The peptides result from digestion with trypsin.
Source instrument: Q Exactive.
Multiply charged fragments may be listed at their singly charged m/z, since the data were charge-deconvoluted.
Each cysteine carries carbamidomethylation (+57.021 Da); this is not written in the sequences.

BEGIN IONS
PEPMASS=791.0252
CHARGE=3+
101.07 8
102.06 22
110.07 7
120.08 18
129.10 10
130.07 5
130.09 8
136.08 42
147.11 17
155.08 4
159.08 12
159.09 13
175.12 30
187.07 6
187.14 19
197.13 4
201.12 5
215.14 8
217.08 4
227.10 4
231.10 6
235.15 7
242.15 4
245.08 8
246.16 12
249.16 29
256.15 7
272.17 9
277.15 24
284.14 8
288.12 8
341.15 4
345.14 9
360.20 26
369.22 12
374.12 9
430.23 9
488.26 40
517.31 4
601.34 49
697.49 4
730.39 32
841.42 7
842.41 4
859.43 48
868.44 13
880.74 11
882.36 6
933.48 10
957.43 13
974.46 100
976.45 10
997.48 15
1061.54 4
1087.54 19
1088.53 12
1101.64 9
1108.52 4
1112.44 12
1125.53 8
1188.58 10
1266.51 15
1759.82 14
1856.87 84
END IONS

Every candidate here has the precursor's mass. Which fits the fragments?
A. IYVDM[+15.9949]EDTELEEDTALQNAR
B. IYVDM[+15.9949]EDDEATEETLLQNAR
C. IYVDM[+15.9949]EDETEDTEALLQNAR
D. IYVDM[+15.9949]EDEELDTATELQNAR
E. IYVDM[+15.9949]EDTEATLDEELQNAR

Answer: E, IYVDM[+15.9949]EDTEATLDEELQNAR.

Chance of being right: 99%
Interpreted peaks: y8 at 974.46 | y5 at 601.34 | y7 at 859.43 | Imm-Y at 136.08 | y4 at 488.26 | y6 at 730.39 | y1 at 175.12 | a2 at 249.16 | y3 at 360.20 | b2 at 277.15 | Imm-E at 102.06 | int TL-CO at 187.14 | y9 at 1087.54 | b11-H2O at 1266.51 | y8-NH3 at 957.43 | y2 at 246.16 | b9 at 1112.44 | y10 at 1188.58 | int DEE at 374.12 | int TL at 215.14 | Imm-Q at 101.07 | int ED at 245.08 | y7-H2O at 841.42 | b7 at 882.36 | int TE at 231.10 | int DT at 217.08 | int LQ at 242.15 | int TL-H2O at 197.13 | y7-NH3 at 842.41